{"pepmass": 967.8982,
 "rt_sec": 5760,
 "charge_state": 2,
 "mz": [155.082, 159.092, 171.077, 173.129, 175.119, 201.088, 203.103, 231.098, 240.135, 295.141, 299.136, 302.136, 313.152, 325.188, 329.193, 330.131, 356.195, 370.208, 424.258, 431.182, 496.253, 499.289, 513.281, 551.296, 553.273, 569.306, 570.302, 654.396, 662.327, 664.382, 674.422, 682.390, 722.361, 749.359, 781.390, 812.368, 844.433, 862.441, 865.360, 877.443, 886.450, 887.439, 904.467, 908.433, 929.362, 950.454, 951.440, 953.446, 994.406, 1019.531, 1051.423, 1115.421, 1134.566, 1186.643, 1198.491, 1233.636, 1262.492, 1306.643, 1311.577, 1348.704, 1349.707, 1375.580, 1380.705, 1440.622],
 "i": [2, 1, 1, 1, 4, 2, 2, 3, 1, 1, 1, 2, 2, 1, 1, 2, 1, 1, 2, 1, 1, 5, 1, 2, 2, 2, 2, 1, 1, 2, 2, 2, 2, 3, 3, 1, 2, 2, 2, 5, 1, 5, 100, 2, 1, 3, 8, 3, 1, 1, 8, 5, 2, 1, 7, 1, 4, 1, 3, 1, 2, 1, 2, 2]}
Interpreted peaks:
175.119  y1
203.103  a2
231.098  b2
302.136  b3
431.182  b4
865.360  y7-CH4SO
929.362  y7
994.406  y8-CH4SO
1051.423  y9-CH4SO
1115.421  y9
1198.491  y10-CH4SO
1262.492  y10
1311.577  y11-CH4SO
1375.580  y11
1440.622  y12-CH4SO
Best hit: TEAEELFGETMEM(ox)MDR
Confidence: outside chance
Other possibilities: TEAEELFGETM(ox)EMMDR (outside chance); TEAEELFGETMEMM(ox)DR (outside chance)
Localization is not certain.

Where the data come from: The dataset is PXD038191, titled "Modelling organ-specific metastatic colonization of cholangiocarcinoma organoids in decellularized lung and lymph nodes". Sample from Homo sapiens. Sample conditions: material: decellularized lung tissue. Proteins were digested with trypsin. Mass spectrometer Orbitrap Fusion Lumos, fragmentation HCD.